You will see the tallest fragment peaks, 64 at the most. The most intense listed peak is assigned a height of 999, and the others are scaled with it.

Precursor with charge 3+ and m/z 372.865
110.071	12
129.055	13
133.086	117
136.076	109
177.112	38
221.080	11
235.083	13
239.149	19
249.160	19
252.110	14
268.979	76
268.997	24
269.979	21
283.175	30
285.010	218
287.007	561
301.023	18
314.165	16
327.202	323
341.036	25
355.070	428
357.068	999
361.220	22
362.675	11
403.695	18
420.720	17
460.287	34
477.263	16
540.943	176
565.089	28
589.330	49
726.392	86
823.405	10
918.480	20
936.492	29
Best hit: YLNHEVSRV 0.90
PTMs: none
Elemental formula: C49H77N15O15
Intensity explained: 11%
Cleavages seen: 6 of 8
Protein's organism: Homo sapiens
Neutral mass: 1115.573 Da
Residues whose order the peaks leave open: S7-V9
Peaks accounted for: Y immonium = 136.076, y6 = 726.392, y5 = 589.330, y4 = 460.287, y8-NH3 = 936.492, y3 = 361.220, a2 = 249.160, y7++ = 420.720, y8++ = 477.263, H immonium = 110.071, y7-NH3 = 823.405

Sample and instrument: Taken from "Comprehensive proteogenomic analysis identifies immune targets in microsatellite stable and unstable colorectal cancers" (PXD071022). The sample analysed here came from Homo sapiens. The peptides went into the measurement without being digested by a protease. Note that the instrument was Orbitrap Ascend.